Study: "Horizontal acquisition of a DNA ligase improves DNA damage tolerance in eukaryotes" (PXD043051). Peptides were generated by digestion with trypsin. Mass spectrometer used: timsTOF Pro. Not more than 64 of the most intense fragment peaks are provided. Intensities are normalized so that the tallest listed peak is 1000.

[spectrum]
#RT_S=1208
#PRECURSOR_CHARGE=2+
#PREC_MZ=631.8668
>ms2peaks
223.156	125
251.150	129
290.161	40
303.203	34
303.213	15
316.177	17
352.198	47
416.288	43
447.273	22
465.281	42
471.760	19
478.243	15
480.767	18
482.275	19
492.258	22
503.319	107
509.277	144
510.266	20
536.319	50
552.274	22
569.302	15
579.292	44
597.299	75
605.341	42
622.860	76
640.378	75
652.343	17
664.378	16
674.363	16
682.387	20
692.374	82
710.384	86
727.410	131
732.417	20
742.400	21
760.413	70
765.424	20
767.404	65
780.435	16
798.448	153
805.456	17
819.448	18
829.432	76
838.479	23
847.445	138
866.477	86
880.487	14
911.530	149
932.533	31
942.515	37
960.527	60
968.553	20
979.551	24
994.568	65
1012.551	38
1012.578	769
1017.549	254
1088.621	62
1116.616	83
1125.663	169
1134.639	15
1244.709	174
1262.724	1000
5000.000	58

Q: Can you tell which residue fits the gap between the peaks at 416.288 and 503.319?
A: The peaks are 87.031 apart, matching serine (S) with residue mass 87.032.

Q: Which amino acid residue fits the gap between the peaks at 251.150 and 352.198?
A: The spacing comes out at 101.048. That corresponds to threonine (T), residue mass 101.048.

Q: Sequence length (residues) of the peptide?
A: It contains 12 residues.

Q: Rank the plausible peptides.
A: HITLASHSIGVK
Certainty: very strong, 99%

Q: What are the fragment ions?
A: 223.16 = a2, 251.15 = b2, 303.20 = y3, 352.20 = b3, 416.29 = y4, 447.27 = b4-H2O, 465.28 = b4, 471.76 = b9-H2O++, 480.77 = b9++, 503.32 = y5, 509.28 = b10++, 536.32 = b5, 605.34 = b6-H2O, 622.86 = precursor-H2O++, 640.38 = y6, 710.38 = y7-NH3, 727.41 = y7, 732.42 = a7, 742.40 = b7-H2O, 760.41 = b7, 780.44 = y8-H2O, 798.45 = y8, 819.45 = a8, 829.43 = b8-H2O, 847.45 = b8, 911.53 = y9, 932.53 = a9, 942.52 = b9-H2O, 960.53 = b9, 994.57 = y10-H2O, 1012.58 = y10, 1017.55 = b10, 1088.62 = a11, 1116.62 = b11, 1125.66 = y11, 1262.72 = precursor

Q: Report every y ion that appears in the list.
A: y3, y4, y5, y6, y7, y8, y9, y10 and y11.

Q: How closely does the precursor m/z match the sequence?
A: The calculated value is m/z 631.8644, and the resulting error is +3.8 ppm.

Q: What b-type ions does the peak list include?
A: b2, b3, b4, b5, b7, b8, b9, b10 and b11.

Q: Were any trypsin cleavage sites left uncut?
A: It has none.